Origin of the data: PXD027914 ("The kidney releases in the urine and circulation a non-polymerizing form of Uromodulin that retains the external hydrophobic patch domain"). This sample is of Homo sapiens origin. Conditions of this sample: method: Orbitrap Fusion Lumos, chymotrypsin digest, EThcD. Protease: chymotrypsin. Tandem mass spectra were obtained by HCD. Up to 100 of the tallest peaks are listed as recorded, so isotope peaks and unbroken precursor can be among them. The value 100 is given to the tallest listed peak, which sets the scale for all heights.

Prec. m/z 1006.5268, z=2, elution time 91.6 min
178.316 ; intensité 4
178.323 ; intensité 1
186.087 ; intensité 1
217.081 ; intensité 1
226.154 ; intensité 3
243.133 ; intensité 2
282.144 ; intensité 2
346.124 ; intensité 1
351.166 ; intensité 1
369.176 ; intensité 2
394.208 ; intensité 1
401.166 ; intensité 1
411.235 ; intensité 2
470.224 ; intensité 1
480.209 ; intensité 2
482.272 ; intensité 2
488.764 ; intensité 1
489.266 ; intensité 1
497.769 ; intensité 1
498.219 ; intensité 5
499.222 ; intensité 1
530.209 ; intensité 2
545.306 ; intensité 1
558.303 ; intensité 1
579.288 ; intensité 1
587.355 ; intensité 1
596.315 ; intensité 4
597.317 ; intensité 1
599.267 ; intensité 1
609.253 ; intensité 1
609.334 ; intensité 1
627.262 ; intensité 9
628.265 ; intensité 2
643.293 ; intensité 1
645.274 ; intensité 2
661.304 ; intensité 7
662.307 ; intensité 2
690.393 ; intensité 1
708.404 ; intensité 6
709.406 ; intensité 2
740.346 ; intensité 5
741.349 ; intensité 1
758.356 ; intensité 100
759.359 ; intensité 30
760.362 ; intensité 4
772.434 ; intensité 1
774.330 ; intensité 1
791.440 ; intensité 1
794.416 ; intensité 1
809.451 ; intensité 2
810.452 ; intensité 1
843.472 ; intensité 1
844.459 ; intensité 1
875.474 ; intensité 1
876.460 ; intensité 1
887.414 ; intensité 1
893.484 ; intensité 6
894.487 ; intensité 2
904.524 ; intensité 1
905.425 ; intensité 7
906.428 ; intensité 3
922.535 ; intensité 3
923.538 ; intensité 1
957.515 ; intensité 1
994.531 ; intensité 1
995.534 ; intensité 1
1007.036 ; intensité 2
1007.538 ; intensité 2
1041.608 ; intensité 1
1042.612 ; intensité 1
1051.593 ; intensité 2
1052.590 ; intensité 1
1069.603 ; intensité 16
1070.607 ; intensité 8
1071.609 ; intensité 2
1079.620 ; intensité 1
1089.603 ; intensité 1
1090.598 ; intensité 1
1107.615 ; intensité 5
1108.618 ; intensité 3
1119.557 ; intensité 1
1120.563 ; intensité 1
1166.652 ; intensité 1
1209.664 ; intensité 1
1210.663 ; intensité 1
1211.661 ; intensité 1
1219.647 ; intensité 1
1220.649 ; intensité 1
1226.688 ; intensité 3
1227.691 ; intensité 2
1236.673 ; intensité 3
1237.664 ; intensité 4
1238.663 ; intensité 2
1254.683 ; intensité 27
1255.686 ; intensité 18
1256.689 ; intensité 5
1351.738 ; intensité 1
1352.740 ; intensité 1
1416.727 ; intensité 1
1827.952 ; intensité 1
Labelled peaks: 661.304 [y6], 758.356 [y7], 905.425 [y8], 1119.557 [y10], 1416.727 [y13], 186.087 [b2], 411.235 [b4], 482.272 [b5], 596.315 [b6], 794.416 [b8], 893.484 [b9], 994.531 [b10], 497.769 [b10²⁺], 1107.615 [b11], 1254.683 [b12], 1351.738 [b13], 243.133 [y2-H2O], 643.293 [y6-H2O], 740.346 [y7-H2O], 887.414 [y8-H2O], 394.208 [b4-NH3], 579.288 [b6-NH3], 875.474 [b9-H2O], 488.764 [b10-H2O²⁺], 1089.603 [b11-H2O], 545.306 [b11-H2O²⁺], 1236.673 [b12-H2O], 1237.664 [b12-NH3], 1079.620 [a11], 1226.688 [a12], 217.081 [int(SE)], 226.154 [int(PK)], 282.144 [int(PPS)], 346.124 [int(SEE)], 369.176 [int(PPSS)], 401.166 [int(PSSE)], 498.219 [int(PPSSE)], 530.209 [int(PSSEE)], 609.334 [int(PKANPT)], 627.262 [int(PPSSEE)], 489.266 [b10-H2O²⁺ isotope], 499.222 [int(PPSSE) isotope], 597.317 [b6 isotope], 628.265 [int(PPSSEE) isotope], 662.307 [y6 isotope], 741.349 [y7-H2O isotope], 759.359 [y7 isotope], 760.362 [y7 2nd isotope], 894.487 [b9 isotope], 906.428 [y8 isotope], 995.534 [b10 isotope], 1090.598 [b11-H2O isotope], 1108.618 [b11 isotope], 1120.563 [y10 isotope], 1227.691 [a12 isotope], 1238.663 [b12-NH3 isotope], 1255.686 [b12 isotope], 1256.689 [b12 2nd isotope], 1352.740 [b13 isotope]
Potential peptides:
1. GQPKANPTVTLFPPSSEEL (confidence 90%)
PTMs: none
Error: +6.4 ppm
Backbone bonds with an ion: 10 of 18
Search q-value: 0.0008
Residues the ladder does not order: G1-Q2, P3-K4, P7-T8, P14-L19